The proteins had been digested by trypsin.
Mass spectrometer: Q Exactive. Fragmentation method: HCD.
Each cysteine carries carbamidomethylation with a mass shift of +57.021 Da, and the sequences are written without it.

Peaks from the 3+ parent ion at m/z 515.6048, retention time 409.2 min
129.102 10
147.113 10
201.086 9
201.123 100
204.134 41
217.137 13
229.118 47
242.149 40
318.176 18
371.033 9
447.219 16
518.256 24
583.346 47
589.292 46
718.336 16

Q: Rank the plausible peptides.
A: DLLQLMIEAAENGK (near certain)

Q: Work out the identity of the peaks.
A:
129.102 → y1-H2O
147.113 → y1
201.086 → int. EA
201.123 → a2
204.134 → y2
229.118 → b2
242.149 → int. LQ
318.176 → y3
447.219 → y4
518.256 → y5
583.346 → b5
589.292 → y6
718.336 → y7

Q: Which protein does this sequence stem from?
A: Cytochrome P450 (TRIADDRAFT_54380, B3RRV4, Trichoplax adhaerens), residues 272 to 285; the same sequence is also encoded elsewhere (other genes: 2).